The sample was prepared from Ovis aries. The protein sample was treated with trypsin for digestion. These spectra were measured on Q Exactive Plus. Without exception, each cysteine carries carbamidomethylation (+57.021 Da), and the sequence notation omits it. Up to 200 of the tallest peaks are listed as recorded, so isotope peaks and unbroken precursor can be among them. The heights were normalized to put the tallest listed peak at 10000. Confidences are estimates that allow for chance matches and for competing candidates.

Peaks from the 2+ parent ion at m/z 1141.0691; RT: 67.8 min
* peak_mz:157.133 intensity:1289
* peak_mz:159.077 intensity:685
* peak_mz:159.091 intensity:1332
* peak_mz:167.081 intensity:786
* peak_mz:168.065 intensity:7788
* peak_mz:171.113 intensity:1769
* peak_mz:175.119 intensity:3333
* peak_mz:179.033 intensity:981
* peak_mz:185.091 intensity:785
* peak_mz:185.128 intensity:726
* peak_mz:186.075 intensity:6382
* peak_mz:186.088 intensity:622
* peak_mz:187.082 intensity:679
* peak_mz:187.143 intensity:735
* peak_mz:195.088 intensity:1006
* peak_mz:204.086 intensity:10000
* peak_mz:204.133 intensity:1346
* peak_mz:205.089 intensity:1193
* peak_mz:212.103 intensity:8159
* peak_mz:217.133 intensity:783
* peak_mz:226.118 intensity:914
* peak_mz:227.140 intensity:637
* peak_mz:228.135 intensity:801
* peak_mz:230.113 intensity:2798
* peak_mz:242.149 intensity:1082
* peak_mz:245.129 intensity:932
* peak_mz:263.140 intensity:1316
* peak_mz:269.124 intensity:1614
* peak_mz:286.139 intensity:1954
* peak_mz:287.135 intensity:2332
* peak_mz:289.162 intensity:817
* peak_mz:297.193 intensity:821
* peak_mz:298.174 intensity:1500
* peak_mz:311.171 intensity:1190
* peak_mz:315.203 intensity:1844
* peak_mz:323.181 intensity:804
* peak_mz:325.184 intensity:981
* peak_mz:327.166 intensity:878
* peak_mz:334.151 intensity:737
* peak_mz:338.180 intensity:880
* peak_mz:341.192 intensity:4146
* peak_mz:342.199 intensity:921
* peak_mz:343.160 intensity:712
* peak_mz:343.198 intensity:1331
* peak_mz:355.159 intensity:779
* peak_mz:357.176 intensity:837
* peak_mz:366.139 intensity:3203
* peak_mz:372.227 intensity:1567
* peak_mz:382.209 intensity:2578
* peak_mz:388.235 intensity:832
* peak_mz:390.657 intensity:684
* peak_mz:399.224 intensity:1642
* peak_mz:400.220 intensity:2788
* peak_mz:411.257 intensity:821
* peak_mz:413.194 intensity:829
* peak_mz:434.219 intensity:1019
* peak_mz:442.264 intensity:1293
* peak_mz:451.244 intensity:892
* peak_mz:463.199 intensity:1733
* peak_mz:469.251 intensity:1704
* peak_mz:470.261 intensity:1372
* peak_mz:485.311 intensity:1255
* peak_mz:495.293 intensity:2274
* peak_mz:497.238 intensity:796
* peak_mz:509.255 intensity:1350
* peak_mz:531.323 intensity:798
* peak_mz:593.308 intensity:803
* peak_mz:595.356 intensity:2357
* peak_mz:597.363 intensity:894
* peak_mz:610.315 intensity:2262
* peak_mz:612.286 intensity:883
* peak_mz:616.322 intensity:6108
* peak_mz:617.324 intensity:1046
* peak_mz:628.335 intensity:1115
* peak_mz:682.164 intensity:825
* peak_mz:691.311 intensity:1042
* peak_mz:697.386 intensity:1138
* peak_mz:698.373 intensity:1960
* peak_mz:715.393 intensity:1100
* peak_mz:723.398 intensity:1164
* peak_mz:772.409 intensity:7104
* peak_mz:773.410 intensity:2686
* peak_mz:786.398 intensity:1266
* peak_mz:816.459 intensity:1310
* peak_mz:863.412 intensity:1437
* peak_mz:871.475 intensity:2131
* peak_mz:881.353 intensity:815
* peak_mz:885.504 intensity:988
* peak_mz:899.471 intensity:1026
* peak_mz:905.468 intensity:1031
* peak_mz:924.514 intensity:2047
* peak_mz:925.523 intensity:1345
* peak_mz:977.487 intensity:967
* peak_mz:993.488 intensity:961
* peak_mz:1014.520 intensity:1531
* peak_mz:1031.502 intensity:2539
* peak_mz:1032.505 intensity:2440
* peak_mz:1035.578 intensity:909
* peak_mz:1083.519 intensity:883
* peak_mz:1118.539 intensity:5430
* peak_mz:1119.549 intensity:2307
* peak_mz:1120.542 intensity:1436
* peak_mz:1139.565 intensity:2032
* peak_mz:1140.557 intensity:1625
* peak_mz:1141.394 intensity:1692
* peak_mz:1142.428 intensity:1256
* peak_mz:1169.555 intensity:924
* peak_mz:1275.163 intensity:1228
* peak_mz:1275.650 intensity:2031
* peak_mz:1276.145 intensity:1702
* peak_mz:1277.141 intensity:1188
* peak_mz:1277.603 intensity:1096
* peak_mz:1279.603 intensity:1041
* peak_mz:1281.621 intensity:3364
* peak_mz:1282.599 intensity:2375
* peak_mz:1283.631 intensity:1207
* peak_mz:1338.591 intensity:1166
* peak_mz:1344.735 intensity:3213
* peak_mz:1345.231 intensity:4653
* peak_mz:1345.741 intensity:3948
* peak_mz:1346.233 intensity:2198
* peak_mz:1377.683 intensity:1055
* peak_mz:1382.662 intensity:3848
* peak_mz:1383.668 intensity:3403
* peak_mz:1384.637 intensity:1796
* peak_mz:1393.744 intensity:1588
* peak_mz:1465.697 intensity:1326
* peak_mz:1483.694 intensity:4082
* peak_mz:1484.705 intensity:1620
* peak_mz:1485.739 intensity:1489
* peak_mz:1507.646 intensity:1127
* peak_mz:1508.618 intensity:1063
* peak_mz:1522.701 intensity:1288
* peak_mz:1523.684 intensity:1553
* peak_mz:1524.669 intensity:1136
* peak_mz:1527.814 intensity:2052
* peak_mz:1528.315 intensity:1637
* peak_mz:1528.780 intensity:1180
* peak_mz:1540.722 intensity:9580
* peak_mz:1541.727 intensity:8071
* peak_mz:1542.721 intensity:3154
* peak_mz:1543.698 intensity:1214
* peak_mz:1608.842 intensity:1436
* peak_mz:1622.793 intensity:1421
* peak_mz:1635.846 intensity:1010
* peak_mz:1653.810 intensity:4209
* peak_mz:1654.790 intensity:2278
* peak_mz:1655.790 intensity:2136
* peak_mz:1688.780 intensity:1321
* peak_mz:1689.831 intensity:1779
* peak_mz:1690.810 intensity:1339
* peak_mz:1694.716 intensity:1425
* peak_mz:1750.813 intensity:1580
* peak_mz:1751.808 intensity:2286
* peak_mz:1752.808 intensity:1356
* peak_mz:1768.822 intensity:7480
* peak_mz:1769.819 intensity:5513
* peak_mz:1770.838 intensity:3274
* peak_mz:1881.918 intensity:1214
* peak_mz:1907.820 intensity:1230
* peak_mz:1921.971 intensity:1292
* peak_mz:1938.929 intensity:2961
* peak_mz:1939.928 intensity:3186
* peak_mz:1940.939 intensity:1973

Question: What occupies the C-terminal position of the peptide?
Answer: Lysine (K).

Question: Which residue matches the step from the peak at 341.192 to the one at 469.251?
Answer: The gap is 128.059, which matches glutamine (Q), residue mass 128.059.

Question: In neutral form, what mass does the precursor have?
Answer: Multiplying (m/z − 1.00728) by 2 gives a neutral mass of 2280.124 Da.

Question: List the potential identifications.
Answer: GTAIGIDLGTTYSCVGVFQHGK
Posterior probability: 99%

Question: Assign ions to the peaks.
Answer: 157.133 [internal AI-CO]; 159.077 [b2+]; 171.113 [internal IG]; 185.128 [internal AI]; 195.088 [internal HG]; 204.133 [y2+]; 212.103 [b3-H2O+]; 230.113 [b3+]; 242.149 [internal AIG]; 286.139 [internal GID]; 315.203 [a4+]; 323.181 [y3-H2O+]; 325.184 [b4-H2O+]; 341.192 [y3+]; 342.199 [y3+ isotope]; 343.198 [b4+]; 382.209 [b5-H2O+]; 399.224 [internal IGID]; 400.220 [b5+]; 413.194 [internal FQH]; 451.244 [y4-H2O+]; 469.251 [y4+]; 495.293 [b6-H2O+]; 610.315 [b7-H2O+]; 616.322 [y5+]; 617.324 [y5+ isotope]; 628.335 [b7+]; 698.373 [y6-NH3+]; 715.393 [y6+]; 723.398 [b8-H2O+]; 772.409 [y7+]; 773.410 [y7+ isotope]; 871.475 [y8+]; 899.471 [b10+]; 1031.502 [y9+]; 1032.505 [y9+ isotope]; 1118.539 [y10+]; 1119.549 [y10+ isotope]; 1281.621 [y11+]; 1382.662 [y12+]; 1383.668 [y12+ isotope]; 1465.697 [y13-H2O+]; 1483.694 [y13+]; 1484.705 [y13+ isotope]; 1522.701 [y14-H2O+]; 1523.684 [y14-NH3+]; 1540.722 [y14+]; 1541.727 [y14+ isotope]; 1542.721 [y14+ 2nd isotope]; 1653.810 [y15+]; 1750.813 [y16-H2O+]; 1751.808 [y16-NH3+]; 1752.808 [y16-NH3+ isotope]; 1768.822 [y16+]; 1769.819 [y16+ isotope]; 1881.918 [y17+]; 1938.929 [y18+]; 1939.928 [y18+ isotope]; 1940.939 [y18+ 2nd isotope]

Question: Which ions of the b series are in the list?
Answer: b2, b3, b4, b5, b7 and b10.

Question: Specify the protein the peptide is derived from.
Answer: Heat shock protein family A (Hsp70) member 1 like (HSPA1L, A0AC11ANN5), residues 6 to 27.

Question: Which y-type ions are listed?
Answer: y2, y3, y4, y5, y6, y7, y8, y9, y10, y11, y12, y13, y14, y15, y16, y17 and y18.

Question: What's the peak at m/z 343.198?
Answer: m/z 343.198 is due to b4+, that is, the first 4 residues (GTAI), charge 1+.